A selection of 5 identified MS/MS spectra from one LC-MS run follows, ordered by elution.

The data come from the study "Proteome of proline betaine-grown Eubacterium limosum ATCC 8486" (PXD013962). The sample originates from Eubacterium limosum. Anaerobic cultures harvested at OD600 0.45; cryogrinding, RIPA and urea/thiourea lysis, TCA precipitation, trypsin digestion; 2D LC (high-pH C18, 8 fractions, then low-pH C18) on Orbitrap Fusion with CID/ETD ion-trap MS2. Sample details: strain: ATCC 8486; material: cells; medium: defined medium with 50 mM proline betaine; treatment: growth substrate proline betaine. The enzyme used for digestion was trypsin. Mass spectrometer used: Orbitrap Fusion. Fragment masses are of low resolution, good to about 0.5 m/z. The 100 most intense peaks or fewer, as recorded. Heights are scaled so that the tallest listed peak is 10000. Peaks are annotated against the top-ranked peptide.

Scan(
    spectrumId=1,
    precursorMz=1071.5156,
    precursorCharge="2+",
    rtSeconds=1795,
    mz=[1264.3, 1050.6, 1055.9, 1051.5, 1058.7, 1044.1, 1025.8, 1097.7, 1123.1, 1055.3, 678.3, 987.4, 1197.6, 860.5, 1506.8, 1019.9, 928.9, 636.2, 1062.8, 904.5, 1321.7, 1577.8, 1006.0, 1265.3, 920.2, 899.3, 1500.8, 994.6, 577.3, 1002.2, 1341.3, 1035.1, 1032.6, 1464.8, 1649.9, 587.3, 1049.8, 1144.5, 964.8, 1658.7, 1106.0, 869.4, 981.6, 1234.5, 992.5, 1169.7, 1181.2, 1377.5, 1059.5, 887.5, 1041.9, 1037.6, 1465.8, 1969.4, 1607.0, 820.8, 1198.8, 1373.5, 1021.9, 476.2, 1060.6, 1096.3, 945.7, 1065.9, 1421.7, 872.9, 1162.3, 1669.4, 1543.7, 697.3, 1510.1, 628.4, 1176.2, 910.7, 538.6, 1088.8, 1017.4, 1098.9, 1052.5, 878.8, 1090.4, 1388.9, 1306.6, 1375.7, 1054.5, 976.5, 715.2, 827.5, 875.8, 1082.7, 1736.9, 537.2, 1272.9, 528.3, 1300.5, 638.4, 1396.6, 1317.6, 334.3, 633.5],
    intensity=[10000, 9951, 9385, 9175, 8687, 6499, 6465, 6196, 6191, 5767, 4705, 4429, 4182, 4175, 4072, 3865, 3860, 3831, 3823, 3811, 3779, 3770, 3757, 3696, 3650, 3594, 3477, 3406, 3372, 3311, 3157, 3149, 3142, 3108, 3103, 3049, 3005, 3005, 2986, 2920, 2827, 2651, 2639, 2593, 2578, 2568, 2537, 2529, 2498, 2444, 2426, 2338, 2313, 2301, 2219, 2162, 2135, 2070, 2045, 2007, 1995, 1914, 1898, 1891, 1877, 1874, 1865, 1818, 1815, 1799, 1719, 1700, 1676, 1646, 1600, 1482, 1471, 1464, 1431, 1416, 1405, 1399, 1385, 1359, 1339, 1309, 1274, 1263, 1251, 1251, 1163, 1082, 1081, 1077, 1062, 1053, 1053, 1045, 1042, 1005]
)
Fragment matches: 537.2 y4, 636.2 y5, 1264.3 y11, 1377.5 y12, 1464.8 y13, 1577.8 y14, 928.9 y17++, 964.8 y18++, 678.3 b7, 878.8 b9, 1025.8 b10, 1082.7 b11, 1197.6 b12, 1506.8 b15, 1736.9 b17, 904.5 b18++, 476.2 b5-H2O, 860.5 b9-H2O, 1169.7 a12, 1062.8 prec-H2O++, 1198.8 b12 M+1, 1265.3 y11 M+1, 1465.8 y13 M+1
Candidate sequences: {"TLAAHALSIFGDHGDVMAC[Carbamidomethyl]R": 0.99}
Mass error: +0.9 ppm | Intensity explained: 27% | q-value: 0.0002 | Protein's organism: Eubacterium limosum

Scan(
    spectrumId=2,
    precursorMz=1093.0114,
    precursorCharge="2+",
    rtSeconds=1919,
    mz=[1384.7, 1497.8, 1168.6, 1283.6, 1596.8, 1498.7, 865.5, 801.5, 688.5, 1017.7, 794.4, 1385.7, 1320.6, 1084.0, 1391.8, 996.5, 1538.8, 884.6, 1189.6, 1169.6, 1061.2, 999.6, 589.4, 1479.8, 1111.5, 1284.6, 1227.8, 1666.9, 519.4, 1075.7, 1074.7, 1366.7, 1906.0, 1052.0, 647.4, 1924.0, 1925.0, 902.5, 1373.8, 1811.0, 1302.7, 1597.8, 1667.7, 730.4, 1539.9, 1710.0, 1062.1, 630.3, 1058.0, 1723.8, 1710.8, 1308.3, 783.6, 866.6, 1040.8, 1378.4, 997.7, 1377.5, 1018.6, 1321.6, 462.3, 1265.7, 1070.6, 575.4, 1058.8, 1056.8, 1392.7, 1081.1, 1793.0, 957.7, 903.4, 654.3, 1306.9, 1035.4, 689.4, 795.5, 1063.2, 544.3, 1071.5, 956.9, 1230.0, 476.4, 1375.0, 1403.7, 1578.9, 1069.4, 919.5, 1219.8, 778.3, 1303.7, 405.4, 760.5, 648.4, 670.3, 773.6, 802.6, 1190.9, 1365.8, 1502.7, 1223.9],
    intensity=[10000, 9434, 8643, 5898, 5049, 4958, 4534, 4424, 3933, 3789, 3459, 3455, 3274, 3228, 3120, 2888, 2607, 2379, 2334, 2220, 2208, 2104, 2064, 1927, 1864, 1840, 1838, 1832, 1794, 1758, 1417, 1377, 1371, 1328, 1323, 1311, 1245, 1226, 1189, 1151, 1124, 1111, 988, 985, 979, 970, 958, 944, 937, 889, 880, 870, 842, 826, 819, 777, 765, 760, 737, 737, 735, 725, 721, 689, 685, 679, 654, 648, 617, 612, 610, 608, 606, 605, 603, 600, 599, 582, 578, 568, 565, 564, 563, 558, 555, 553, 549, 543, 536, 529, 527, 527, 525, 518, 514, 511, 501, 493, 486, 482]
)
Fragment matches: 462.3 y4, 519.4 y5, 647.4 y6, 794.4 y7, 865.5 y8, 996.5 y9, 1111.5 y10, 1168.6 y11, 1283.6 y12, 1384.7 y13, 1497.8 y14, 1596.8 y15, 1710.0 y16, 476.4 b5, 589.4 b6, 688.5 b7, 801.5 b8, 902.5 b9, 1017.7 b10, 1074.7 b11, 1189.6 b12, 1320.6 b13, 1391.8 b14, 1538.8 b15, 1666.9 b16, 1723.8 b17, 1811.0 b18, 1924.0 b19, 630.3 y6-NH3, 1265.7 y12-H2O, 1479.8 y14-H2O, 1578.9 y15-H2O, 670.3 b7-H2O, 783.6 b8-H2O, 884.6 b9-H2O, 999.6 b10-H2O, 1302.7 b13-H2O, 1373.8 b14-H2O, 1793.0 b18-H2O, 1906.0 b19-H2O, 773.6 a8, 1084.0 prec-H2O++, 648.4 y6 M+1, 689.4 b7 M+1, 795.5 y7 M+1, 802.6 b8 M+1, 866.6 y8 M+1, 903.4 b9 M+1, 997.7 y9 M+1, 1018.6 b10 M+1, 1169.6 y11 M+1, 1284.6 y12 M+1, 1303.7 b13-H2O M+1, 1321.6 b13 M+1, 1385.7 y13 M+1, 1392.7 b14 M+1, 1498.7 y14 M+1, 1539.9 b15 M+1, 1597.8 y15 M+1, 1667.7 b16 M+1, 1925.0 b19 M+1
Candidate sequences: {"AFGAEIVLTDGDMAM[Oxidation]QGSIDK": 0.99}
Mass error: +0.2 ppm | Intensity explained: 81% | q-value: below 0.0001

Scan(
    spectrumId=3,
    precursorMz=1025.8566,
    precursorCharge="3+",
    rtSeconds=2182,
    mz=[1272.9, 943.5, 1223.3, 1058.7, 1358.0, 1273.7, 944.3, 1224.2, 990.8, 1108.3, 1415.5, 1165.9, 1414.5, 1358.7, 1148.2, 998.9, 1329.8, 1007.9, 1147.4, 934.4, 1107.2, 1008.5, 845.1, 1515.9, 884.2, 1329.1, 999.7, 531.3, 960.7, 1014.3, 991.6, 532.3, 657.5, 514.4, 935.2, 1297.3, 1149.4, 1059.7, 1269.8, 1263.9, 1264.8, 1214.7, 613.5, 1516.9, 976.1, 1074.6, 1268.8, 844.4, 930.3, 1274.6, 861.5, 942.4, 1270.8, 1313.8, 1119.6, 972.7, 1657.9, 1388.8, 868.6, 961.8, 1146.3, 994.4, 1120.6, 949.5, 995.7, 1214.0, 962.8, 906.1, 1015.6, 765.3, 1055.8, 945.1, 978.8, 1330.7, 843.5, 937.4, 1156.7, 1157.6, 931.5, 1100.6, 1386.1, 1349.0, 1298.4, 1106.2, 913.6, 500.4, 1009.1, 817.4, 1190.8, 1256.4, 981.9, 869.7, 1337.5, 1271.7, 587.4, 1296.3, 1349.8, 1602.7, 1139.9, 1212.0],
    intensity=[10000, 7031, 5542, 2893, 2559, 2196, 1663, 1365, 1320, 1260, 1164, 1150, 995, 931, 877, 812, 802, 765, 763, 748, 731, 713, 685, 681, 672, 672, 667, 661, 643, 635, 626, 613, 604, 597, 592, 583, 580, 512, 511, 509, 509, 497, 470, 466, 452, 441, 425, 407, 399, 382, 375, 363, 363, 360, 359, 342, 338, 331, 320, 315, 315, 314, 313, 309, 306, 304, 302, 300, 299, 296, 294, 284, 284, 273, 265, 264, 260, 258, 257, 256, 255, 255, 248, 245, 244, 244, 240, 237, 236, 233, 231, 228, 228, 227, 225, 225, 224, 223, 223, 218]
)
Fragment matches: 531.3 y5, 868.6 y8, 1058.7 y19++, 1108.3 y20++, 1165.9 y21++, 1223.3 y22++, 1272.9 y23++, 1358.0 y25++, 943.5 y26+++, 861.5 b8, 990.8 b18++, 998.9 y18-H2O++, 1414.5 y26++ or b26++, 869.7 y8 M+1
Candidate sequences: {"FTIGIVDDVTFTNLEVTDNIHTVPEGTK": 0.99}
Mass error: +1.0 ppm | Intensity explained: 46% | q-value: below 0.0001 | Protein's organism: Eubacterium limosum

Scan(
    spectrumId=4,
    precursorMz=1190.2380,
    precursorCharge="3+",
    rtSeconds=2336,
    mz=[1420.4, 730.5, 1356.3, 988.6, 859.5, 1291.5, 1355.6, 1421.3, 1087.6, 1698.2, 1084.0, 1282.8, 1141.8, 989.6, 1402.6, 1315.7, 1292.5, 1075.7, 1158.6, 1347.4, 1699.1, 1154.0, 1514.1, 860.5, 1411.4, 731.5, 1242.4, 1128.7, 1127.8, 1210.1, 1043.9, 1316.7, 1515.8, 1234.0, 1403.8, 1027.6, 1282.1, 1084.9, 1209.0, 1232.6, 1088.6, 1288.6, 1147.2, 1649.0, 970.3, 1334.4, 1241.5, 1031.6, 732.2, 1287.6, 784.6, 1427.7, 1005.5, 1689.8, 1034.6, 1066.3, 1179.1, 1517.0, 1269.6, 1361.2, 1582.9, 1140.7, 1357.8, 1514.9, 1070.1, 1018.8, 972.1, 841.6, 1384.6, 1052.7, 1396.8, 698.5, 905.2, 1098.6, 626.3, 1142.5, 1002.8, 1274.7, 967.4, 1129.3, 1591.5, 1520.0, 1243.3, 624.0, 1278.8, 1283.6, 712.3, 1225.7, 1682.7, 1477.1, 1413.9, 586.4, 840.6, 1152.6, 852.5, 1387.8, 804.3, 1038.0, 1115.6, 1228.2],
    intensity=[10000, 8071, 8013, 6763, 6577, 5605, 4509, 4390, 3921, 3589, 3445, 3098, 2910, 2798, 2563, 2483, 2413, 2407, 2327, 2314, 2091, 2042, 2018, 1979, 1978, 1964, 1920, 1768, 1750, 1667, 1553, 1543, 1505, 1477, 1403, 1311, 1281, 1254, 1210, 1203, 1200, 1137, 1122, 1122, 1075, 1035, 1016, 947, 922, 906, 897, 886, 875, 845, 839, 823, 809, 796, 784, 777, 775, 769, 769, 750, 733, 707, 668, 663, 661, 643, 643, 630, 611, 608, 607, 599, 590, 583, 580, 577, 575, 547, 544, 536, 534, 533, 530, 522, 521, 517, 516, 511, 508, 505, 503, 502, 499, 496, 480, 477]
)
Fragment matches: 730.5 y6, 859.5 y7, 988.6 y8, 1087.6 y9, 1158.6 y10, 1287.6 y11, 1402.6 y12, 1515.8 y13, 1043.9 y18++, 1127.8 y20++, 1209.0 y21++, 1152.6 b11, 1315.7 b12, 1582.9 b15, 1027.6 b19++, 1084.0 b20++, 1141.8 b21++, 1241.5 b23++, 1291.5 b24++, 1355.6 b25++, 1420.4 b26++, 1698.2 b31++, 841.6 y7-H2O, 1269.6 y11-H2O, 698.5 b7-H2O, 1232.6 b23-H2O++, 1411.4 b26-H2O++, 731.5 y6 M+1, 860.5 y7 M+1, 989.6 y8 M+1, 1088.6 y9 M+1, 1316.7 b12 M+1, 1403.8 y12 M+1
Candidate sequences: {"LTDAESVHLADYPAVNEDLIDEAVEEPMDLVR": 0.99}
Mass error: -0.1 ppm | Intensity explained: 55% | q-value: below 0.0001 | Protein's organism: Eubacterium limosum

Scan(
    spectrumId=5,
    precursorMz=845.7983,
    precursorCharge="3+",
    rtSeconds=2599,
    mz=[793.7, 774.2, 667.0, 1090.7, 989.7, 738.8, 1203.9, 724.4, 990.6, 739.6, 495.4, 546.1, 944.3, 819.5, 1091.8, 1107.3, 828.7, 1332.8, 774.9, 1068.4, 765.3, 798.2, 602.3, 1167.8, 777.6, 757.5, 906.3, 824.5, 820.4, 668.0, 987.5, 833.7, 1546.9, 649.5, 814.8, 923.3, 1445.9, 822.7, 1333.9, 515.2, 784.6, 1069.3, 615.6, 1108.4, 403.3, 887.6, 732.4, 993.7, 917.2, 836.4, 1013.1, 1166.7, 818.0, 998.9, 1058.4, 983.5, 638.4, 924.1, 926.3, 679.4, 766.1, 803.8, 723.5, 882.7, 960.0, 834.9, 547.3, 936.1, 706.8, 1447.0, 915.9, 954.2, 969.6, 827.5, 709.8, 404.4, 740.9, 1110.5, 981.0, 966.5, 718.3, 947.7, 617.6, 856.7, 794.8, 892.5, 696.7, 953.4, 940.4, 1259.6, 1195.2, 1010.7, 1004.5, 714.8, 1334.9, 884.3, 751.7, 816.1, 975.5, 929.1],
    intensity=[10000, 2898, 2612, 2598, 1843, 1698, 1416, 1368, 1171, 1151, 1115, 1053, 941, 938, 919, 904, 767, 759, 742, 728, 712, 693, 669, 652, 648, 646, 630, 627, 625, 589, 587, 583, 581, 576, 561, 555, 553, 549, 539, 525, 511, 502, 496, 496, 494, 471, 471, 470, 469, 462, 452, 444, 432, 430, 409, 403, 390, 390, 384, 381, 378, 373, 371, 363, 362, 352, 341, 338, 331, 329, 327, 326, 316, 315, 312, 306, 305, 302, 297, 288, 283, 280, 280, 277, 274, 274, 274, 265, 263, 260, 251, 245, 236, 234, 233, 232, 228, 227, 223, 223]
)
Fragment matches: 793.7 y7, 989.7 y9, 495.4 y9++, 1090.7 y10, 546.1 y10++, 1203.9 y11, 816.1 y15++, 944.3 y17++, 993.7 y18++, 403.3 b4, 649.5 b6, 777.6 b7, 1332.8 b12, 667.0 b12++, 1445.9 b13, 1546.9 b14, 774.2 b14++, 794.8 y7 M+1, 990.6 y9 M+1, 1091.8 y10 M+1, 1333.9 b12 M+1, 1447.0 b13 M+1
Candidate sequences: {"GVFVFVQQVDNVITPVSFELIGK": 0.99}
Mass error: -2.1 ppm | Intensity explained: 47% | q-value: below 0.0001 | Protein's organism: Eubacterium limosum